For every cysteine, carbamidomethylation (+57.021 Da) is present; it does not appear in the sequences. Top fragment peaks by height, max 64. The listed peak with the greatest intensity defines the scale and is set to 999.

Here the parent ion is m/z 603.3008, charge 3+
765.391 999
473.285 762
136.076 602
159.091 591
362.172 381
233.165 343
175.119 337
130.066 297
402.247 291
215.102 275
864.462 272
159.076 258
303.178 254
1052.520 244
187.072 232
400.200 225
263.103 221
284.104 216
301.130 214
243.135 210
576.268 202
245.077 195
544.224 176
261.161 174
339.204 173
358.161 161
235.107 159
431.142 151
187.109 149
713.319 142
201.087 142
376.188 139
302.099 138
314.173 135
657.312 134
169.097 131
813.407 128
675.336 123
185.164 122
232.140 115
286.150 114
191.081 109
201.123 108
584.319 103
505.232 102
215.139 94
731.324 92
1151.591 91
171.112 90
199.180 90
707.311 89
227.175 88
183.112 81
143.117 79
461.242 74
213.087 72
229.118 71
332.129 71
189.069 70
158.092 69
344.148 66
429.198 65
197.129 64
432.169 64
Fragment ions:
175.119	y1 +R
232.140	y2 +G
303.178	y3 +A
402.247	y4 +V
473.285	y5 +A
765.391	y7 +YE
864.462	y8 +V
1052.520	y10 +GM
1151.591	y11 +V
187.072	b2 +DA
302.099	b3 +D
431.142	b4 +E
544.224	b5 +L
657.312	b6 +L
813.407	b8 +VG
158.092	y1-NH3
286.150	y3-NH3
584.319	y6-H2O
159.076	a2
143.117	internal-AV-CO
171.112	internal-AV
189.069	internal-GM
199.180	internal-LL-CO
201.087	internal-EA
215.139	internal-EL-CO
227.175	internal-LL
243.135	internal-EL
245.077	internal-DE
358.161	internal-DEL
429.198	internal-ADEL
136.076	imm(Y)
Assignment: DADELLVGMVYEAVAGR
Estimated confidence: confident
Modifications: none | Formula: C78H126N20O27S | Source protein: UDP-N-acetylglucosamine--N-acetylmuramyl-(pentapeptide) pyrophosphoryl-undecaprenol N-acetylglucosamine transferase (murG2, A0ABY3Z885) | Protein positions: 345-361 | Taxon: Streptomyces rimosus | Measured neutral mass: 1806.881 Da | Order not fixed by the main ion series: D1-A2, Y11-E12

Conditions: The biological material was derived from Streptomyces rimosus subsp. rimosus. Conditions of this sample: material: cells. Proteins were cut into peptides with trypsin. Spectra were acquired on Q Exactive HF. Multiply charged fragments may be listed at their singly charged m/z, since the data were charge-deconvoluted.